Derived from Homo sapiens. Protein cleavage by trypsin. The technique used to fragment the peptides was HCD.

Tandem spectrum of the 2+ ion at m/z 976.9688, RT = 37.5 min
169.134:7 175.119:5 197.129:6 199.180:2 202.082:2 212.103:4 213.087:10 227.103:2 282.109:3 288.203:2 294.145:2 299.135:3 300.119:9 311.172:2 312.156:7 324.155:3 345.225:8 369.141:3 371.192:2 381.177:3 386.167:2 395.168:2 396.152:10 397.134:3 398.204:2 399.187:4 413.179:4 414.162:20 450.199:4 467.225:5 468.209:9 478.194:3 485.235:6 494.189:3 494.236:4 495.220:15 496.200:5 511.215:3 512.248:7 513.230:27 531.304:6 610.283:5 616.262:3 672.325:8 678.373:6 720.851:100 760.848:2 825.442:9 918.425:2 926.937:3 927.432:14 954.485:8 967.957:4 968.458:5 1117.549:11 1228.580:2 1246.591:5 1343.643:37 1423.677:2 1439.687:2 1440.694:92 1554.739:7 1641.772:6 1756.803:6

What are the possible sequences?
VPN[+0.9840]SNPPEYEFFWGLR [99%]

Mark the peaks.
y1: 175.12
y2: 288.20
y3: 345.23
y4: 531.30
y5: 678.37
y6: 825.44
y7: 954.49
y8: 1117.55
y9: 1246.59
y10: 1343.64
y10²⁺: 672.33
y11: 1440.69
y11²⁺: 720.85
y12: 1554.74
y13: 1641.77
y14: 1756.80
y15²⁺: 927.43
b2: 197.13
b3: 312.16
b4: 399.19
b5: 513.23
b6: 610.28
y9-H2O: 1228.58
y11-NH3: 1423.68
y15-H2O²⁺: 918.43
b3-H2O: 294.15
b4-H2O: 381.18
b5-H2O: 495.22
b5-NH3: 496.20
a2: 169.13
a4: 371.19
a5: 485.24
prec-H2O²⁺: 967.96
prec-NH3²⁺: 968.46
int. SN: 202.08
int. NP: 212.10
int. PN[+0.9840]: 213.09
int. PE: 227.10
int. PN[+0.9840]S-H2O: 282.11
int. SNP: 299.14
int. PN[+0.9840]S: 300.12
int. PPE: 324.16
int. PN[+0.9840]SN: 414.16
int. PN[+0.9840]SNP: 511.22
int. PPEYE: 616.26

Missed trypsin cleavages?
The peptide contains none.

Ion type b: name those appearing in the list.
b2, b3, b4, b5 and b6.